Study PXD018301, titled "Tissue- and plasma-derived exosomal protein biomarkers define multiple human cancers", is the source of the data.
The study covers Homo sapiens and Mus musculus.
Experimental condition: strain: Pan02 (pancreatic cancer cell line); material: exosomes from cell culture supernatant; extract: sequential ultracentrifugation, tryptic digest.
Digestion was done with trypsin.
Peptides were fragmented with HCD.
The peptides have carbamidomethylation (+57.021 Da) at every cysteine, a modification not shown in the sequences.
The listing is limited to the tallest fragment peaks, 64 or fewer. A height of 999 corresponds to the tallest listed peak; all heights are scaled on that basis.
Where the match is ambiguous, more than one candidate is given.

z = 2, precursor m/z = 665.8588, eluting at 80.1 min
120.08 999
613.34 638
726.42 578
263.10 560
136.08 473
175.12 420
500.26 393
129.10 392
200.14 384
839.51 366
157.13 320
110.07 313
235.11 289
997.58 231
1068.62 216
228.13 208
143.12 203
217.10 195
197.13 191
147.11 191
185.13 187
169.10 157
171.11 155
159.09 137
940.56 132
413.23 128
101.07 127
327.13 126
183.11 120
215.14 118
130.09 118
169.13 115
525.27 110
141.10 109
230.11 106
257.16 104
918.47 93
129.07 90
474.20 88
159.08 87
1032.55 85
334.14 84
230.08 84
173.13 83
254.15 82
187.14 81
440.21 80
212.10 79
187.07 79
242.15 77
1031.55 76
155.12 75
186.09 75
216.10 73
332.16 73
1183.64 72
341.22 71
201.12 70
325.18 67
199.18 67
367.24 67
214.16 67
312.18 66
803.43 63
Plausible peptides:
1) FDAGTLLLSTHR (99%)
Modifications: none
Theoretical neutral mass: 1329.7041 Da
Precursor mass error: -0.8 ppm
Explained intensity: 58%
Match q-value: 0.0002
Precursor neutral mass: 1329.703 Da
Peak identities:
m/z 175.12: y_1
m/z 312.18: y_2
m/z 413.23: y_3
m/z 500.26: y_4
m/z 613.34: y_5
m/z 726.42: y_6
m/z 839.51: y_7
m/z 940.56: y_8
m/z 997.58: y_9
m/z 1068.62: y_10
m/z 1183.64: y_11
m/z 263.10: b_2
m/z 334.14: b_3
m/z 474.20: b_5-H2O
m/z 235.11: a_2
m/z 101.07: AG-CO internal
m/z 129.07: AG internal
m/z 159.08: GT internal
m/z 173.13: LS-CO internal
m/z 183.11: LS-H2O internal
m/z 187.07: DA internal
m/z 187.14: TL-CO internal
m/z 197.13: TL-H2O internal
m/z 201.12: LS internal
m/z 212.10: AGT-H2O internal
m/z 215.14: TL internal
m/z 230.11: AGT internal
m/z 110.07: imm H
m/z 120.08: imm F